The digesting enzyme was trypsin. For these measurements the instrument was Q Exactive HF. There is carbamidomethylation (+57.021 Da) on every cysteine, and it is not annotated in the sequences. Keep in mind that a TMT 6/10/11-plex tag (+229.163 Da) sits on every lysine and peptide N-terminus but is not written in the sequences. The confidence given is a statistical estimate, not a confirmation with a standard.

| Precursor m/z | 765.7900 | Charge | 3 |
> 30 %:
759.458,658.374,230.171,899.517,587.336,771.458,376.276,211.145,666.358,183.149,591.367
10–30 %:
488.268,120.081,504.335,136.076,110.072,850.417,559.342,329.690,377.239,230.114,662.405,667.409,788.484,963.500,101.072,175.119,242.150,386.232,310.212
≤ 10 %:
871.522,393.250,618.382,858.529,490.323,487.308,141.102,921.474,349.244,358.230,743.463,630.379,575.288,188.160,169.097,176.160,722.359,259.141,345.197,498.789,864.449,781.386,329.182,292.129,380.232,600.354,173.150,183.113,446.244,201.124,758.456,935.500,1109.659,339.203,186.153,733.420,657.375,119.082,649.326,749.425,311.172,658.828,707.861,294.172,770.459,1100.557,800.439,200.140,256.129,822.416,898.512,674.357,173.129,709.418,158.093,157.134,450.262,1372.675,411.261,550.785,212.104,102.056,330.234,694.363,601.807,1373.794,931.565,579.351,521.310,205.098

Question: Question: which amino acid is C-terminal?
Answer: It is lysine (K).

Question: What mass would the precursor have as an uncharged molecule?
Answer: 2294.348 Da, which is the difference m/z − 1.00728 multiplied by 3.

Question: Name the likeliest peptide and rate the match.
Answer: {"GSNVALQPLVTQVPASQK": "99%"}

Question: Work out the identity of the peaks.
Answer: {"101.072": "imm(Q)", "141.102": "int. PA-28", "169.097": "int. PA", "173.129": "int. VT-28", "183.113": "int. VT-18", "183.149": "int. PL-28", "201.124": "int. VT", "211.145": "int. PL", "212.104": "int. TQ-18", "230.114": "int. TQ", "230.171": "intact tag", "242.150": "int. LQ", "256.129": "int. PAS", "310.212": "int. PLV", "311.172": "int. VTQ-18", "329.182": "int. VTQ", "339.203": "int. LQP", "376.276": "y1", "380.232": "y5^2", "411.261": "int. PLVT", "487.308": "y2-17", "488.268": "b3", "504.335": "y2", "559.342": "a4", "587.336": "b4", "591.367": "y3", "630.379": "a5", "658.374": "b5", "662.405": "y4", "743.463": "a6", "759.458": "y5", "771.458": "b6", "858.529": "y6", "871.522": "a7", "899.517": "b7", "1109.659": "b9"}